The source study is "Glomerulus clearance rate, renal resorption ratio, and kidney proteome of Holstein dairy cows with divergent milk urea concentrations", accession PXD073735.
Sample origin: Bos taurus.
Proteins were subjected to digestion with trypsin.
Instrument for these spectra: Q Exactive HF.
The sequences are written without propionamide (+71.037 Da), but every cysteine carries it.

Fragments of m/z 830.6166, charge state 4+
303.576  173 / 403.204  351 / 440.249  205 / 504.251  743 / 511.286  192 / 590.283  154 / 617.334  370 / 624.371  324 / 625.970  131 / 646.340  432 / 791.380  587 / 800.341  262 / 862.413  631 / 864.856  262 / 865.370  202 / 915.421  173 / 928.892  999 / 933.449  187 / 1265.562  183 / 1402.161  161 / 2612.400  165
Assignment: AAEAHVDAHYYEQNEQPTGTCAACITGGNR (confidence 90%)
Modifications: only the fixed ones
Formula: C137H207N43O50S2
Monoisotopic mass: 3318.4418 Da
Intensity explained: 66%
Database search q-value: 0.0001
Measured neutral mass: 3318.437 Da
Order not shown by the fragments: A1-N14, P17-T18, G19-C21, G27-R30
Marked peaks: y4 (403.204) | y5 (504.251) | y6 (617.334) | y7 (791.380) | b14^2 (800.341) | y8 (862.413) | b15^2 (864.856) | b16^2 (928.892) | y9 (933.449) | y12 (1265.562)